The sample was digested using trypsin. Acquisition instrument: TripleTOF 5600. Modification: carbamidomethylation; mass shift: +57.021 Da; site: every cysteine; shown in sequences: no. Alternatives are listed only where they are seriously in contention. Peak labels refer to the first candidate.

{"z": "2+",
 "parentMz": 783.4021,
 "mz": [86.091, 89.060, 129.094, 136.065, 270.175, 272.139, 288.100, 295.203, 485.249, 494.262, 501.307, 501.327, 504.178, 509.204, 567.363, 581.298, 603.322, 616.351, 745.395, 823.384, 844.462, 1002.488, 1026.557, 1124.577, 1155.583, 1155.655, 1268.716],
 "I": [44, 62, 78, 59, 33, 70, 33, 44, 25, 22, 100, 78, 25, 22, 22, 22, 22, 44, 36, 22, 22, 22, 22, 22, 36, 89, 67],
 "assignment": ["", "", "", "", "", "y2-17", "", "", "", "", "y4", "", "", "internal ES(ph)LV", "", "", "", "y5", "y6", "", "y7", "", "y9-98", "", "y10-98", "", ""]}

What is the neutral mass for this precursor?
Take the m/z, subtract 1.00728, multiply what remains by 2, and you get 1564.790 Da.

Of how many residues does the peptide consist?
13 residues long.

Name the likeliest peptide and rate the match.
AKLES(ph)LVEDLVNR - 0.99

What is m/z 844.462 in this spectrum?
mz=844.462; ion=y7; description=the last 7 residues (VEDLVNR), charge 1+